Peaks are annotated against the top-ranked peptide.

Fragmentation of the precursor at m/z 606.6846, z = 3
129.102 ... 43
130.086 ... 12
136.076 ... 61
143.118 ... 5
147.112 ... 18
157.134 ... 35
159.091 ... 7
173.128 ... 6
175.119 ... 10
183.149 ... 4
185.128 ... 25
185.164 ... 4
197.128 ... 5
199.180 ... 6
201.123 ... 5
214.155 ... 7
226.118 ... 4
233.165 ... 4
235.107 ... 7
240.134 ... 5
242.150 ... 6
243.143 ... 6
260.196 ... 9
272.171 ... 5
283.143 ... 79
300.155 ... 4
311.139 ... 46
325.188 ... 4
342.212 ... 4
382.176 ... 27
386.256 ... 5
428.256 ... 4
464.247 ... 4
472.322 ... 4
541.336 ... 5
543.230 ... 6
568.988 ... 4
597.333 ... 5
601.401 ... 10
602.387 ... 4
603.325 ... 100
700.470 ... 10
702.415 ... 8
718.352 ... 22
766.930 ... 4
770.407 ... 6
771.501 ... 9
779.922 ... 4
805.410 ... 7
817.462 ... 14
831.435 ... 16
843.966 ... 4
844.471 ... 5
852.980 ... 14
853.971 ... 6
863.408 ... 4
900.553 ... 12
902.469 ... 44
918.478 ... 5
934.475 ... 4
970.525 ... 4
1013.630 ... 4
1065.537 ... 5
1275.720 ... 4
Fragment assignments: 129.10 (y1-H2O), 130.09 (y1-NH3), 147.11 (y1), 157.13 (a2), 185.13 (b2), 260.20 (y2), 300.16 (int(EAV)), 342.21 (int(VNK)), 386.26 (y7²⁺), 568.99 (y15³⁺), 601.40 (y5), 700.47 (y6), 702.42 (y12²⁺), 766.93 (y13²⁺), 771.50 (y7), 779.92 (b14²⁺), 805.41 (b7), 817.46 (y14²⁺), 843.97 (y15-H2O²⁺), 844.47 (y15-NH3²⁺), 852.98 (y15²⁺), 900.55 (y8), 918.48 (b8), 1013.63 (y9), 1275.72 (y11)
Proposed peptides: {"IATEKDFLEAVNKVIK": "99%"}
PTMs: none; Molecular formula: C83H140N20O25; Calculated mass: 1817.0299 Da; Mass error: +1.2 ppm; Share of listed intensity explained: 33%; Backbone bonds with an ion: 12 of 15; Protein: 26S proteasome regulatory subunit 7 (PSMC2, P35998); Species: Homo sapiens; Precursor neutral mass: 1817.032 Da
Probable co-eluting peptide: FYALDPSFPR (2+), giving 175.12 (y1), 272.17 (y2), 311.14 (b2), 382.18 (b3), 603.33 (y5), 718.35 (y6), 831.44 (y7), 902.47 (y8), 1065.54 (y9)

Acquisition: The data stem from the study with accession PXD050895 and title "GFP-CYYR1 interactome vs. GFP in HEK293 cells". Organism of origin: Homo sapiens. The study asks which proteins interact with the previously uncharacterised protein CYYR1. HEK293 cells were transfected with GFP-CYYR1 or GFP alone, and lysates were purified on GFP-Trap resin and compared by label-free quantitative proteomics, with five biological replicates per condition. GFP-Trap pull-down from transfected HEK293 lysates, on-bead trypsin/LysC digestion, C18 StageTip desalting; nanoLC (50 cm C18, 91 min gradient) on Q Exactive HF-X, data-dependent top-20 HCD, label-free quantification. Sample details: strain: HEK293; material: cell lysate; extract: GFP-Trap affinity pull-down. Proteins were proteolysed with trypsin. The measurements used Q Exactive HF-X as the mass spectrometer and HCD for fragmentation.